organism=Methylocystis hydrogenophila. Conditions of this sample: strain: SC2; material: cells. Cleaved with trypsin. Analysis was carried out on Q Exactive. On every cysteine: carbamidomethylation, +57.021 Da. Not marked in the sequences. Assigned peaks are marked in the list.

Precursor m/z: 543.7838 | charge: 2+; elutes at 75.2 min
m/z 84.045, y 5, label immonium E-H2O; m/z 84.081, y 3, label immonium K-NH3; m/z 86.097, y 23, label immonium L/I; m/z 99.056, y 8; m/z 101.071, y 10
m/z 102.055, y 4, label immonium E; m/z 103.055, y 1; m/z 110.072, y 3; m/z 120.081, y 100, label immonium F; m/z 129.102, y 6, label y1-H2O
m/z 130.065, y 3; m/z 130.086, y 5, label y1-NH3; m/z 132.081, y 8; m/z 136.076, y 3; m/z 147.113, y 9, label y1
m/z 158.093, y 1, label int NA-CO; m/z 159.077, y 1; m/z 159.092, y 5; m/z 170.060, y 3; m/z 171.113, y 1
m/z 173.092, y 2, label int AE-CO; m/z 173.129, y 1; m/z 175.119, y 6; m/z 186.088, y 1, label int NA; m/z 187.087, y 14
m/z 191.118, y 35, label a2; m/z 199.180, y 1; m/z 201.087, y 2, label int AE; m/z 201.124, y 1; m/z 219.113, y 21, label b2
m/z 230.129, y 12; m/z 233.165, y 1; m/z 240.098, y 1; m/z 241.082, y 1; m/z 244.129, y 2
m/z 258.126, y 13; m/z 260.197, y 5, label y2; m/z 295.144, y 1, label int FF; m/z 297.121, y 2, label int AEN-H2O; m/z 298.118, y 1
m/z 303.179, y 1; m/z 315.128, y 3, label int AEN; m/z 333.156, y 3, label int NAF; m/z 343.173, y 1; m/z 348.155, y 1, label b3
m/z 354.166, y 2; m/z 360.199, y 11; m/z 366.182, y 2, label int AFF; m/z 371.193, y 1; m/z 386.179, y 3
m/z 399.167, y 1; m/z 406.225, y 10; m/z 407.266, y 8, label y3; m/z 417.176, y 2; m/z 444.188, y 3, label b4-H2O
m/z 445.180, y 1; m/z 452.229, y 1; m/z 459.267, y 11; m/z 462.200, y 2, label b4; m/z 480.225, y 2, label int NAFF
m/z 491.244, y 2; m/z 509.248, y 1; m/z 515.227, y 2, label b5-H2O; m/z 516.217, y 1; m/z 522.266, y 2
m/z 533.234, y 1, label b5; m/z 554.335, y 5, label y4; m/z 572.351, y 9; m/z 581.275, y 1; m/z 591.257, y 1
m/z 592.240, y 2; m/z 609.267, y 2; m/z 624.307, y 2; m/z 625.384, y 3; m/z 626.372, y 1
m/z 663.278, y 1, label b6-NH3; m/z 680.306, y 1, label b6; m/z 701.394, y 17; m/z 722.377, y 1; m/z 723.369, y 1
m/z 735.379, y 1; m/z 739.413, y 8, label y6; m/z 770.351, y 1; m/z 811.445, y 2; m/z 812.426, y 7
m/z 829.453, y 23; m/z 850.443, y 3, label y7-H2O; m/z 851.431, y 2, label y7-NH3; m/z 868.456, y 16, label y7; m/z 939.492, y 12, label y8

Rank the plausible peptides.
FAENAFFIK (prob. 0.99)

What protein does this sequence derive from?
Tryptophanase (tnaA, A0A9W6GXB3, Methylocystis echinoides), residues 218 to 226; the same sequence is also encoded elsewhere (other genes: 2).

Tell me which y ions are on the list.
y1, y2, y3, y4, y6, y7 and y8.